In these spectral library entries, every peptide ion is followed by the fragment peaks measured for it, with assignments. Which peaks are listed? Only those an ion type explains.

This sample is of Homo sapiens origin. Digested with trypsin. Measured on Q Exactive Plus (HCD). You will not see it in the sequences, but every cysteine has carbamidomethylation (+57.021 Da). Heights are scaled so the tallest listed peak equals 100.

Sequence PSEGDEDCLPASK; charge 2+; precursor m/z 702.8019
102.06 9 E immonium
129.10 34 y1-H2O
130.09 14 y1-NH3
147.11 25 y1
157.10 28 a2
167.08 16 b2-H2O
185.09 34 b2
216.13 12 y2-H2O
234.14 44 y2
256.13 12 int PAS
296.12 14 b3-H2O
305.18 9 y3
384.22 9 y4-H2O
402.23 100 y4
486.18 14 b5
515.32 10 y5
615.23 8 b6
675.36 12 y6
730.25 9 b7
790.38 9 y7
919.42 11 y8
1091.46 21 y10
1220.51 12 y11
1307.54 21 y12
Confidence: 0.99